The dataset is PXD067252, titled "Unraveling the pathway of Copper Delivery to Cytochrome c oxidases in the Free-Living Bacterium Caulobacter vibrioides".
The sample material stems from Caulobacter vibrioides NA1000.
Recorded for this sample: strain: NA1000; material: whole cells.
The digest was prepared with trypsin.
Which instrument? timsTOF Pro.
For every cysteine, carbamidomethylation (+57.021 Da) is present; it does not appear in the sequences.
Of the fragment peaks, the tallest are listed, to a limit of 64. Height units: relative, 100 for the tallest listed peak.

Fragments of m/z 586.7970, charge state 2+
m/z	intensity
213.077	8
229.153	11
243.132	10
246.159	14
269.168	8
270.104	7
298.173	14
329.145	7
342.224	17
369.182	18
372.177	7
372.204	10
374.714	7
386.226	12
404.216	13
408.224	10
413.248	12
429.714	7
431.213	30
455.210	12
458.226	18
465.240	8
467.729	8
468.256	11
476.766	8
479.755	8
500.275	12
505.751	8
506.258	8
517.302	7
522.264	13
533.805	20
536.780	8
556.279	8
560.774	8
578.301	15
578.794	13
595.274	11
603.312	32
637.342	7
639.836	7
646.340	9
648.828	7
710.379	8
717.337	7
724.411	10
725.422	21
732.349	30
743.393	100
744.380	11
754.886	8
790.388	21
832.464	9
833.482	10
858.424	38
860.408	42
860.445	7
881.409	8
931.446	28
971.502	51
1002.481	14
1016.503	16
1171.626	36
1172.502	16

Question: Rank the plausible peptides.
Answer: {"GLAAGAEEIDAR": 0.99}

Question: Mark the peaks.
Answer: 860.41 y8, 603.31 y5, 732.35 y6, 931.45 y9, 246.16 y2, 1002.48 y10
Looks chimeric with: TTLDPELQEK, charge 2, m/z 587.30; its peaks: 404.22 y3, 431.21 b4, 646.34 y5, 743.39 y6, 858.42 y7, 971.50 y8